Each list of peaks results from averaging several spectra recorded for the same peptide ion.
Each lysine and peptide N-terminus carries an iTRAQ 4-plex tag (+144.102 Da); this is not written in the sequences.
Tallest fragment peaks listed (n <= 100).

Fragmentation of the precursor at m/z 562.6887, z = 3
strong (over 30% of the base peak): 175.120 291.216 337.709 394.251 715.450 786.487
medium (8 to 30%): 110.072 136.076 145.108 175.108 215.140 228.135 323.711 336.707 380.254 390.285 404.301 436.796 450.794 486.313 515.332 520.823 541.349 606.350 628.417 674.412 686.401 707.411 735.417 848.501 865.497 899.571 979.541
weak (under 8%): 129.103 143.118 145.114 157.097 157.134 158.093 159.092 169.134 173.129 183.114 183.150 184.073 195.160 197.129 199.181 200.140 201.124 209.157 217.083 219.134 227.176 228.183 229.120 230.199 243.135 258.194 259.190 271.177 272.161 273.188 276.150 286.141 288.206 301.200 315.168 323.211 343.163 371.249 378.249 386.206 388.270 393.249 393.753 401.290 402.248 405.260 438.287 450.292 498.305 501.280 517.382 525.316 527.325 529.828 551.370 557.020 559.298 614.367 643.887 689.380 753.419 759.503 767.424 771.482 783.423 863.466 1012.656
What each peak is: y1 +R = 175.120; y2 +L = 288.206; y3 +I = 401.290; y4 +N = 515.332; y5 +L = 628.417; y6 +S = 715.450; y7 +A = 786.487; y8 +L = 899.571; y8²⁺ = 450.292; y9 +L = 1012.656; b1²⁺ +K = 209.157; b2²⁺ +Q = 273.188; b3 +E = 674.412; b3²⁺ = 337.709; b4²⁺ +L = 394.251; b5²⁺ +L = 450.794; b6²⁺ +A = 486.313; b7²⁺ +S = 529.828; y1-NH3 = 158.093; y2-NH3 = 271.177; y4-NH3 = 498.305; b7-H2O²⁺ = 520.823; p-NH3³⁺ = 557.020; internal-SL-CO = 173.129; internal-SL-H2O = 183.114; internal-LL-CO = 199.181; internal-LN-CO = 200.140; internal-SL = 201.124; internal-EL-CO = 215.140; internal-LL = 227.176; internal-LN = 228.135; internal-EL = 243.135; internal-LAS = 272.161; internal-SLN = 315.168; internal-ASLN = 386.206; whole tag = 145.108
Match: KQELLASLNILR (confident, 99%)
Mods: only the fixed ones
Chemical formula: C70[13C]6H136N20[15N]2O20
Calculated monoisotopic mass: 1685.0443 Da
Intensity explained: 49%
Backbone bonds with an ion: 11 of 11
Residues the ladder does not order: none

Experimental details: The analysed material came from Plasmodium falciparum. Precursors were fragmented using HCD.